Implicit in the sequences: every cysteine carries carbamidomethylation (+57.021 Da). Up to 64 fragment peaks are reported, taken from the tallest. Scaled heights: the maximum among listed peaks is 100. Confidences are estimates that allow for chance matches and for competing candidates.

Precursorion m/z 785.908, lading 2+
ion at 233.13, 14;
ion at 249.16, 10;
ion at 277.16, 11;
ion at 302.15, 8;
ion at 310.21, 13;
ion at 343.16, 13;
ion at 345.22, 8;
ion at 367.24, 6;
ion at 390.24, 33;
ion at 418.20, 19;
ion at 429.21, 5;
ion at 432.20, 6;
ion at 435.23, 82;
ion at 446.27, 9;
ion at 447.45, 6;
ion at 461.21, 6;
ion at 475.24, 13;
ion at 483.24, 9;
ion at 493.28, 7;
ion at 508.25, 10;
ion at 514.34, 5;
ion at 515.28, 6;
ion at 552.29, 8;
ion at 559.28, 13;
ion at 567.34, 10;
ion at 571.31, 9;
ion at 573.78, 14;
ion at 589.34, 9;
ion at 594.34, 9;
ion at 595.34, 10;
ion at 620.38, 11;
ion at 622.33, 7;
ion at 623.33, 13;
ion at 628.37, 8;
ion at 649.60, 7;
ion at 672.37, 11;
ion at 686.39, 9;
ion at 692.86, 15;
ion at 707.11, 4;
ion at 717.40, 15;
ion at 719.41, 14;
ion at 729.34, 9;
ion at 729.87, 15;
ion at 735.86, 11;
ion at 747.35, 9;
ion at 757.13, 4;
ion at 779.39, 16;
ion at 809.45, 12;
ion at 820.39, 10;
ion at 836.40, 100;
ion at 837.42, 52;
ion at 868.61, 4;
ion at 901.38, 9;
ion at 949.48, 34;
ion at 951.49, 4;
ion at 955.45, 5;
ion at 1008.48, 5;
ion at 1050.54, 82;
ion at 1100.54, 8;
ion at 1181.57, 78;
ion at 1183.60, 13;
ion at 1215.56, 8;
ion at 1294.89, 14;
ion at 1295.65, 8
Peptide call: LYIMTLGCLAPYR
Conf.: secure, 99%
Modifications: only the fixed ones
Bonds covered: 7 of 12
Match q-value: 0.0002
Protein: N-alpha-acetyltransferase 50 (Naa50, Q6PGB6)
Species: Mus musculus
Measured neutral mass: 1569.801 Da
Residues the ladder does not order: L1-Y2, C8-A10, P11-R13
Annotated peaks: [(249.16, "a2"), (277.16, "b2"), (390.24, "b3"), (418.20, "y3-NH3"), (435.23, "y3"), (475.24, "y8++"), (622.33, "b5"), (717.40, "b6-H2O"), (779.39, "y6"), (836.40, "y7"), (949.48, "y8"), (1050.54, "y9"), (1181.57, "y10")]

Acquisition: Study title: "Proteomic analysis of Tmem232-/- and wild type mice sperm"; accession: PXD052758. Species of origin: Mus musculus. Sample conditions: material: sperm from caudal epididymis; time: 8 weeks old; multiplexed genotypes: Tmem232 knockout and wild type. Digestion was done with trypsin. Mass spectrometer: timsTOF Pro. Fragment peaks have been charge-reduced to 1+ wherever their charge could be determined.